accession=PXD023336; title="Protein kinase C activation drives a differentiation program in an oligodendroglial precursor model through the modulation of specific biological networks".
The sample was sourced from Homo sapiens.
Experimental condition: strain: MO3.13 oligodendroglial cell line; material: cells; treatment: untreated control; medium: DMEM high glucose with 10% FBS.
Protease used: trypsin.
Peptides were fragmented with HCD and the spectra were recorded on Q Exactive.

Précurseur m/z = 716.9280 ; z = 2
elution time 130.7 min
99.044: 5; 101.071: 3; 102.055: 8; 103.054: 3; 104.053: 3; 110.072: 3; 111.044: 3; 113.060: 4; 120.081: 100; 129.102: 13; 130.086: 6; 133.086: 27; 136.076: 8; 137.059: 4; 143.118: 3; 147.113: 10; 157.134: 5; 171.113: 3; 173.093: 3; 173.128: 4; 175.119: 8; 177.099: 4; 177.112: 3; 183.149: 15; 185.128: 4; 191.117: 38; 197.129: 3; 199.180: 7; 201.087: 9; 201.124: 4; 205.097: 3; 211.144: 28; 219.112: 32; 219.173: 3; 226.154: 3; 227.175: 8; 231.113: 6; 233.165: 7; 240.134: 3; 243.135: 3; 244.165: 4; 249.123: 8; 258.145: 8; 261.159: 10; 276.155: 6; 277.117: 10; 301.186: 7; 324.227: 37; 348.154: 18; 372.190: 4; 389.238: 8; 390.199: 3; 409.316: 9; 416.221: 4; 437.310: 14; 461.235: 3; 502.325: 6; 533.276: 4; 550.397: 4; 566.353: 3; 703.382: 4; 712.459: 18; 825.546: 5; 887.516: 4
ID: FAEFLLPLLIEK
Match probability: 99%
Alternatives: none
Modifications: none
Molecular formula: C72H113N13O17
Calculated monoisotopic mass: 1431.8377 Da
Explained intensity: 74%
Cleavages seen: 8 of 11
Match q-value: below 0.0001
Taxon: Homo sapiens
Observed mass: 1431.841 Da
Explained peaks: 120.08 -> imm(F); 191.12 -> a2; 324.23 -> internal-LLP; 219.11 -> b2; 211.14 -> internal-LP; 712.46 -> y6; 348.15 -> b3; 183.15 -> internal-LP-CO; 437.31 -> internal-LLPL; 129.10 -> y1-H2O; 277.12 -> internal-EF; 261.16 -> internal-FL; 147.11 -> y1; 201.09 -> internal-AE; 102.06 -> imm(E); 249.12 -> internal-EF-CO; 227.18 -> internal-LL; 258.15 -> y2-H2O; 389.24 -> y3; 233.17 -> internal-FL-CO; 199.18 -> internal-LL-CO; 276.16 -> y2; 502.33 -> y4; 130.09 -> y1-NH3; 825.55 -> y7; 703.38 -> b6-H2O; 372.19 -> internal-EFL-H2O; 566.35 -> internal-PLLIE; 173.09 -> internal-AE-CO; 390.20 -> internal-EFL; 243.14 -> internal-IE